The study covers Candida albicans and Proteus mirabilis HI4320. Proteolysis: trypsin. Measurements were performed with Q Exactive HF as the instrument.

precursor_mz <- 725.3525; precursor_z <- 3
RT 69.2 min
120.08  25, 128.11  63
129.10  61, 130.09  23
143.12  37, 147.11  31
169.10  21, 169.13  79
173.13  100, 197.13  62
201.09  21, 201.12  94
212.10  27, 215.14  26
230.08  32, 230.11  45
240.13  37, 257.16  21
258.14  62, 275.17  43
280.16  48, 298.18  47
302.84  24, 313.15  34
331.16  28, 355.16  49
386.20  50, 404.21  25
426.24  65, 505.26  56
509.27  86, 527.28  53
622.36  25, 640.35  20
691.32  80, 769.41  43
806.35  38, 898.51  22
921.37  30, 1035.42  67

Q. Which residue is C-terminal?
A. Lysine, K.

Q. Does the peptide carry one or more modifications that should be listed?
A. No, none.

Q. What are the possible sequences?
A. VTPVTQTIEAVNDDGETEQK
How sure: very strong, 99%

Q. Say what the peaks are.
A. y1-H2O at 129.10, y1-NH3 at 130.09, y1 at 147.11, PV-CO internal at 169.13, a2 at 173.13, PV internal at 197.13, EA internal at 201.09, b2 at 201.12, TQ-H2O internal at 212.10, TI internal at 215.14, ND internal at 230.08, TQ internal at 230.11, y2-H2O at 257.16, y2-NH3 at 258.14, y2 at 275.17, b3-H2O at 280.16, b3 at 298.18, TQT-H2O internal at 313.15, TQT internal at 331.16, y3-H2O at 386.20, y3 at 404.21, PVTQ internal at 426.24, y4 at 505.26, PVTQT internal at 527.28, y6 at 691.32, y7 at 806.35, y8 at 921.37, y9 at 1035.42

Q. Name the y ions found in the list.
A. y1, y2, y3, y4, y6, y7, y8 and y9.